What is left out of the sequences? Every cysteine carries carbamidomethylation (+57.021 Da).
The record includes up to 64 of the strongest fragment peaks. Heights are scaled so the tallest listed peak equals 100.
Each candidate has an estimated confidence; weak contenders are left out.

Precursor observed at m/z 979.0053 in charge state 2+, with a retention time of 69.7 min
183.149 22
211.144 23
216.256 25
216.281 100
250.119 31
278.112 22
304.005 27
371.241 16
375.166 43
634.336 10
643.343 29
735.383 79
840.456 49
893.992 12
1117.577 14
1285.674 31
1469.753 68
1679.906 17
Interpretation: NYPLPSPATTEGGSLTPVR (high, 90%)
Modified residues: none; Monoisotopic mass: 1955.9953 Da; Precursor error: +0.4 ppm; Bond coverage: 6 of 18; Protein match: Regulatory associated protein of MTOR complex 1 (RPTOR, F1MG06); Observed mass: 1955.996 Da; Order not shown by the fragments: N1-Y2, P5-S6, P7-A8, T9-T16, P17-R19
Matched peaks:
mz,ion
371.24,y3
1117.58,y11
1285.67,y13
643.34,y13^2
1469.75,y15
735.38,y15^2
1679.91,y17
840.46,y17^2
278.11,b2
375.17,b3
634.34,y13-H2O^2
250.12,a2
183.15,int PL-CO
211.14,int PL

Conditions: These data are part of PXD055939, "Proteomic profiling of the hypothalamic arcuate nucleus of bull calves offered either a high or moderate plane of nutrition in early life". Source organism: Bos taurus. Tissue homogenised with beads, protein extracted and digested with the PreOmics iST kit; peptides in 3% acetonitrile/0.1% formic acid analysed by label-free nanoLC-MS/MS on an M-Class UPLC coupled to a Q Exactive HF-X; MaxQuant/Andromeda search. Digestion was done with trypsin. Fragmentation: HCD.